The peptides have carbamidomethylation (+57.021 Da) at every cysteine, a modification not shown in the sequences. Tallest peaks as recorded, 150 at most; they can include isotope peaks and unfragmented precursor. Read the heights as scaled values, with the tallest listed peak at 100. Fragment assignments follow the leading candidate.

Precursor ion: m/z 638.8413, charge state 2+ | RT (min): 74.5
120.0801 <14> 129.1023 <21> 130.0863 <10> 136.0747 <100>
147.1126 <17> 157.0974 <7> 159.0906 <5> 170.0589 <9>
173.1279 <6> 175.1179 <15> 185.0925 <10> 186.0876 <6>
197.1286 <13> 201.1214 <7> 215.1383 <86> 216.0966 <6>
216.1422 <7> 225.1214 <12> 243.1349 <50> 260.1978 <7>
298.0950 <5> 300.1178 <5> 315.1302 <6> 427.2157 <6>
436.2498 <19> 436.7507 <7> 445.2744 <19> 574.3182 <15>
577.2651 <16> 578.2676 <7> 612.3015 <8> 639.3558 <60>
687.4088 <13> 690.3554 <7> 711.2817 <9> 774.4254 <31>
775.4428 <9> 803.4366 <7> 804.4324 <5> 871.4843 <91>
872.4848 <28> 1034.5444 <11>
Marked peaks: y1-H2O at 129.1023, y1-NH3 at 130.0863, Imm-Y at 136.0747, y1 at 147.1126, int PS-CO at 157.0974, int SL-CO at 173.1279, int PS at 185.0925, int GQ at 186.0876, int SL at 201.1214, a2 at 215.1383, a2 M+1 at 216.1422, b2-H2O at 225.1214, b2 at 243.1349, y2 at 260.1978, int EGQ at 315.1302, int PSLE at 427.2157, y8++ at 436.2498, y8++ M+1 at 436.7507, y4 at 445.2744, y5 at 574.3182, int PSLEGQ at 612.3015, y6 at 687.4088, y7 at 774.4254, y8 at 871.4843, y8 M+1 at 872.4848, y9 at 1034.5444
Best match: ELYPSLEGQLK
Probability: 99%
Competing matches: none
Molecular formula: C58H93N13O19; Error: -2.4 ppm; Backbone bonds with an ion: 8 of 10; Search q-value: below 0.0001

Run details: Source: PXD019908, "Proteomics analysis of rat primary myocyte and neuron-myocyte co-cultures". The sample under study is from Rattus norvegicus. Proteins were proteolysed with trypsin. Instrument of acquisition: Q Exactive.